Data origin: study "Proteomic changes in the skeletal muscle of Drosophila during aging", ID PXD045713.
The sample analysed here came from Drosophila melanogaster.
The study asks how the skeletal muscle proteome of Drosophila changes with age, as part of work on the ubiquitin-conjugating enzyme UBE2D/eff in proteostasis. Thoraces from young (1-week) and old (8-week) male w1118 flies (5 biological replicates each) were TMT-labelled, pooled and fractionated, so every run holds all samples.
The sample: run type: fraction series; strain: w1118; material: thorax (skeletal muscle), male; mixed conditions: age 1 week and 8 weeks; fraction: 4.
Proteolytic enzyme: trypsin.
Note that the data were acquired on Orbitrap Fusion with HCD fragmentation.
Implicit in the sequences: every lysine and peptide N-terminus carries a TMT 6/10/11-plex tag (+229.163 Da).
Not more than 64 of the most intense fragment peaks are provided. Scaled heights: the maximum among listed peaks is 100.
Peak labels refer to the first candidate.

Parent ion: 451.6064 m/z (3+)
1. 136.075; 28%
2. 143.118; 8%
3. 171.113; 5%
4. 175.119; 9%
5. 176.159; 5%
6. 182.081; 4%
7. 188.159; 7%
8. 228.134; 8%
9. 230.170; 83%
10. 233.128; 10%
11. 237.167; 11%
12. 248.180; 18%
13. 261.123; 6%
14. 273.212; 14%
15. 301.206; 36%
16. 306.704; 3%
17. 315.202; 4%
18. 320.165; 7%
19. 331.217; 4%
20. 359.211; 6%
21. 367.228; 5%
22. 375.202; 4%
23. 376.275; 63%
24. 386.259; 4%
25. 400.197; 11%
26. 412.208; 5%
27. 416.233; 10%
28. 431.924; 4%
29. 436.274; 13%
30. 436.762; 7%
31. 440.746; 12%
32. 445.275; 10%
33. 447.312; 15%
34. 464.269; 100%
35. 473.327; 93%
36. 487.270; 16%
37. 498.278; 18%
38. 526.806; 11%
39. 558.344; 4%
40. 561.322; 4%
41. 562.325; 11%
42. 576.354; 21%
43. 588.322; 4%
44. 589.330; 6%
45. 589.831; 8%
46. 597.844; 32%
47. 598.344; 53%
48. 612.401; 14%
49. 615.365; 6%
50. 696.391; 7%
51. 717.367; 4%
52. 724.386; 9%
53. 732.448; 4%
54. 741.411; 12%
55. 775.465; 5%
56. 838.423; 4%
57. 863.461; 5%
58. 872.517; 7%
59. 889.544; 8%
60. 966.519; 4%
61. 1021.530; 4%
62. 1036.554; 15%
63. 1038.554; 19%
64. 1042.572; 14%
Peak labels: 376.275 -> y1+; 473.327 -> y2+; 237.167 -> y2++; 889.544 -> y5+; 445.275 -> y5++; 526.806 -> y6++; 301.206 -> b1+; 464.269 -> b2+; 561.322 -> b3+; 724.386 -> b4+; 440.746 -> b5++; 612.401 -> y3-NH3+; 306.704 -> y3-NH3++; 775.465 -> y4-NH3+; 872.517 -> y5-NH3+; 436.762 -> y5-NH3++; 863.461 -> b5-NH3+; 273.212 -> a1+; 436.274 -> a2+; 696.391 -> a4+; 233.128 -> internal YP-CO; 261.123 -> internal YP; 136.075 -> imm(Y); 230.170 -> whole tag
Peptide candidates:
1. AYPYRPK, probability 99%
PTMs: only the fixed ones
Monoisotopic mass: 1351.8018 Da
Mass error: -3.3 ppm
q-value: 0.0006
Precursor neutral mass: 1351.797 Da